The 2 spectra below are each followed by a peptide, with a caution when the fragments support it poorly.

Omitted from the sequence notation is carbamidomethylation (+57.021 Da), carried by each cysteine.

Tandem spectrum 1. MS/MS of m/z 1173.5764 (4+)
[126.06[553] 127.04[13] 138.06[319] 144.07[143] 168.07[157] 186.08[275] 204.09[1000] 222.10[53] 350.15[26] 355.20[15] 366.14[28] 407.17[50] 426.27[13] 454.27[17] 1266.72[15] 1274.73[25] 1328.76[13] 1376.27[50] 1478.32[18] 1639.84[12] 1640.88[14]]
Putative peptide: no peptide assigned

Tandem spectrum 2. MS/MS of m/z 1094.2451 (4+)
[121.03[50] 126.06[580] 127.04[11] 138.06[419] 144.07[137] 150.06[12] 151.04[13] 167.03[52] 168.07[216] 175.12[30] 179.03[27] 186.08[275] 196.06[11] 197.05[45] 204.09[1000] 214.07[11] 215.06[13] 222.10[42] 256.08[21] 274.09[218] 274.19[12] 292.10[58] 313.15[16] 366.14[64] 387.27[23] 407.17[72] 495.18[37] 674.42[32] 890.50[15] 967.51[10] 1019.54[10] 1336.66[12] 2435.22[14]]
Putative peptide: unknown

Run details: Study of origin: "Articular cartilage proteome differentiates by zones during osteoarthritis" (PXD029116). The analysed material came from Homo sapiens. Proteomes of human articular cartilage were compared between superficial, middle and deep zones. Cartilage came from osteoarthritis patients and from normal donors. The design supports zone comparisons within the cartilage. Digestion enzyme: trypsin. Instrument: Q Exactive.